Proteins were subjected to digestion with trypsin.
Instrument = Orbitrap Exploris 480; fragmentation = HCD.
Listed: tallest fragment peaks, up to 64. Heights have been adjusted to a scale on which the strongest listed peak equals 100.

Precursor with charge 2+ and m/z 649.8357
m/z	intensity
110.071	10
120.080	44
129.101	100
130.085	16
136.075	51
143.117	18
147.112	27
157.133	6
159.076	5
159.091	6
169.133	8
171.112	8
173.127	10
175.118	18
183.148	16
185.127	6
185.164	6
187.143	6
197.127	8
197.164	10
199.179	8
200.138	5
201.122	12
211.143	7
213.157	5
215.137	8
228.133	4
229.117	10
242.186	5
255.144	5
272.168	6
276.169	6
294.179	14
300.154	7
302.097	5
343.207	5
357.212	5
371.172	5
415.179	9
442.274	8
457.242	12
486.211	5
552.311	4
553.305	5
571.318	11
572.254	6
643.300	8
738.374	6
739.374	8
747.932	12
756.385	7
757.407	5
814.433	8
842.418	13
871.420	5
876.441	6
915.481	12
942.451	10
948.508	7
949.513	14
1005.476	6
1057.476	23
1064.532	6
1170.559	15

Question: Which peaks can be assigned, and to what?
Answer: y1 +K 147.112 | y2 +F 294.179 | y3 +Y 457.242 | y5 +AD 643.300 | y6 +I 756.385 | y7 +D 871.420 | y8 +A 942.451 | y9 +D 1057.476 | y10 +L 1170.559 | b2 +KL 242.186 | b3 +D 357.212 | b8 842.418 | b9 +Y 1005.476 | y1-H2O 129.101 | y1-NH3 130.085 | y2-H2O 276.169 | y6-H2O 738.374 | internal LDA 300.154 | internal DAD 302.097 | internal LDAD 415.179 | Imm-F 120.080 | Imm-Y 136.075

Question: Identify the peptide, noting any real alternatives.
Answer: KLDADIADYFK
Estimated confidence: confident
Competing matches: n/a

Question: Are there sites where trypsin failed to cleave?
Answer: missed=1; after K1.

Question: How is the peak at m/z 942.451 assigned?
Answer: The m/z 942.451 peak is y8, meaning the last 8 residues (ADIADYFK), charge 1+.

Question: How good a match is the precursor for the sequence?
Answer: Error +1.1 ppm vs. calculated m/z 649.8350.

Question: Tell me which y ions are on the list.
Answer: y1, y2, y3, y5, y6, y7, y8, y9 and y10.